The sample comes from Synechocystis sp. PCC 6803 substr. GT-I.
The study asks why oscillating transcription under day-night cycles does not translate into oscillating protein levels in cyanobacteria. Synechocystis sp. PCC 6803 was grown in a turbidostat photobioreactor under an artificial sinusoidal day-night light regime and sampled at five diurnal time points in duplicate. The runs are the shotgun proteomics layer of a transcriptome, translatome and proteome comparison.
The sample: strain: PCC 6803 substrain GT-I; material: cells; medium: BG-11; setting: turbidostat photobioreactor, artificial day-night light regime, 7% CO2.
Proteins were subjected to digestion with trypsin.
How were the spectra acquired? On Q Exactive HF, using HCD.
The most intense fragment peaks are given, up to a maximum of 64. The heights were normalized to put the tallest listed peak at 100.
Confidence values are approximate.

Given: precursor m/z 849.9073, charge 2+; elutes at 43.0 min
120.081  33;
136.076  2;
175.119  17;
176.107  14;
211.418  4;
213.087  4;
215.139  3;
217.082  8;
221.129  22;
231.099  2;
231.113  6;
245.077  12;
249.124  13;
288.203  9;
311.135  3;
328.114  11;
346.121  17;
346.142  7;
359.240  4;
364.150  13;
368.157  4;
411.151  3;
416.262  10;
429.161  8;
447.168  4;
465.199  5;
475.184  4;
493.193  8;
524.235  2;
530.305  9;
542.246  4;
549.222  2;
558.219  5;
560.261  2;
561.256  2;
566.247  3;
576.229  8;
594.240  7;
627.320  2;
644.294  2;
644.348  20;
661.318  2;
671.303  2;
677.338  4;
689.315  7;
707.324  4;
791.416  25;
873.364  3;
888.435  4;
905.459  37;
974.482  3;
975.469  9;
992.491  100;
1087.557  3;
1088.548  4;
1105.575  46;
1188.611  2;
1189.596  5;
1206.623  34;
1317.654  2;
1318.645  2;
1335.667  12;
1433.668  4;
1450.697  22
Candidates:
1. FTDETLSNFNNQLR	99%
Molecular formula: C73H111N21O26
Share of listed intensity explained: 84%
Bond coverage: 12 of 13
Source protein: Protein FLAP1 homolog A (flpA, P74433)
Location: 227-240
Protein's organism: Synechocystis sp.
Measured neutral mass: 1697.800 Da
Explained peaks:
120.081  33 "F immonium";
136.076  2 "unknown";
175.119  17 "y(1)";
176.107  14 "unknown";
211.418  4 "unknown";
213.087  4 "internal ET-H2O";
215.139  3 "internal TL";
217.082  8 "internal TD";
221.129  22 "a(2)";
231.099  2 "internal ET";
231.113  6 "b(2)-H2O";
245.077  12 "internal DE";
249.124  13 "b(2)";
288.203  9 "y(2)";
311.135  3 "unknown";
328.114  11 "unknown";
346.121  17 "unknown";
346.142  7 "b(3)-H2O";
359.240  4 "unknown";
364.150  13 "b(3)";
368.157  4 "unknown";
411.151  3 "unknown";
416.262  10 "y(3)";
429.161  8 "unknown";
447.168  4 "unknown";
465.199  5 "a(4)";
475.184  4 "b(4)-H2O";
493.193  8 "b(4)";
524.235  2 "unknown";
530.305  9 "y(4)";
542.246  4 "unknown";
549.222  2 "unknown";
558.219  5 "unknown";
560.261  2 "unknown";
561.256  2 "unknown";
566.247  3 "a(5)";
576.229  8 "b(5)-H2O";
594.240  7 "b(5)";
627.320  2 "y(5)-NH3";
644.294  2 "unknown";
644.348  20 "y(5)";
661.318  2 "unknown";
671.303  2 "unknown";
677.338  4 "unknown";
689.315  7 "b(6)-H2O";
707.324  4 "b(6)";
791.416  25 "y(6)";
873.364  3 "unknown";
888.435  4 "y(7)-NH3";
905.459  37 "y(7)";
974.482  3 "y(8)-H2O";
975.469  9 "y(8)-NH3";
992.491  100 "y(8)";
1087.557  3 "y(9)-H2O";
1088.548  4 "y(9)-NH3";
1105.575  46 "y(9)";
1188.611  2 "y(10)-H2O";
1189.596  5 "y(10)-NH3";
1206.623  34 "y(10)";
1317.654  2 "y(11)-H2O";
1318.645  2 "y(11)-NH3";
1335.667  12 "y(11)";
1433.668  4 "y(12)-NH3";
1450.697  22 "y(12)"